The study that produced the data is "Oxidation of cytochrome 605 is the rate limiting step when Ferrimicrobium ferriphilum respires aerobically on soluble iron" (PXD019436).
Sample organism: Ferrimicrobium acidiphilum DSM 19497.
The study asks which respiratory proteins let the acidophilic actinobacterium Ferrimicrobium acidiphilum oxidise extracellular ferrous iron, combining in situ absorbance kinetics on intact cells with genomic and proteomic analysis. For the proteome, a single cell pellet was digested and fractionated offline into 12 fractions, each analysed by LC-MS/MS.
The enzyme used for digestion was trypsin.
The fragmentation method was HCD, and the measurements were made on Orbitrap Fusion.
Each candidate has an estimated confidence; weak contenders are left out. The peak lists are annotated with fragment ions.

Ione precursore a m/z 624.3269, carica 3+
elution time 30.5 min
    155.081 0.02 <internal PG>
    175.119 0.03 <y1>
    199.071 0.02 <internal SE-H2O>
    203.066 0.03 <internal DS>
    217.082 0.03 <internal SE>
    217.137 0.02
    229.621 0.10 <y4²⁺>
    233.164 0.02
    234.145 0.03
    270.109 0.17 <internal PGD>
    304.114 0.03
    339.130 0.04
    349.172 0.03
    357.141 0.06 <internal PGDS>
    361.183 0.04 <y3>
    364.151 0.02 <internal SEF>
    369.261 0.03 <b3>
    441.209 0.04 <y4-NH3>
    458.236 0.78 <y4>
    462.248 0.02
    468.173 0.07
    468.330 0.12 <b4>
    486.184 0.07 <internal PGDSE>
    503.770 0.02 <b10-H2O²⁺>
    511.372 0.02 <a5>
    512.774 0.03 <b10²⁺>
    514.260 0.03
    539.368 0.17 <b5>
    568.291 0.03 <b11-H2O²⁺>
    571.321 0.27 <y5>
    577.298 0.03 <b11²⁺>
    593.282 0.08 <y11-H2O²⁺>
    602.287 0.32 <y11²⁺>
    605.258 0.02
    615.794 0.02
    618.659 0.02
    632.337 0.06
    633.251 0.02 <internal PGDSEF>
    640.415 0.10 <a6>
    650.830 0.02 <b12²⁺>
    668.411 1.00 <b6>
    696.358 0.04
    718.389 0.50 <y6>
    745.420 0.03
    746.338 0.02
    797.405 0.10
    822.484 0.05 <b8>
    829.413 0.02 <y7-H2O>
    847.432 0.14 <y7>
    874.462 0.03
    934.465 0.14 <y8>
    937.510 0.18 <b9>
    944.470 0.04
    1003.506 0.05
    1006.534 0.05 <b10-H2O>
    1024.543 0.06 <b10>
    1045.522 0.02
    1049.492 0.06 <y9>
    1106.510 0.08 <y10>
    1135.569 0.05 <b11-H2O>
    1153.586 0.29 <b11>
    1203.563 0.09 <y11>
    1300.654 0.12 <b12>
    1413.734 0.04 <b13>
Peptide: RVLVAEPGDSEFLPGER
Certainty: 0.99
Theoretical neutral mass: 1869.9585 Da | Share of listed intensity explained: 88% | Source protein: DNA-directed RNA polymerase subunit beta' (rpoC, A0A0D8FX28) | Protein positions: 1145-1161 | Protein's organism: Ferrimicrobium acidiphilum
Looks chimeric with: IMEEIGIADTR, 2+, precursor 624.32. Ions: y6 632.337, y7 745.420, y8 874.462, y9 1003.506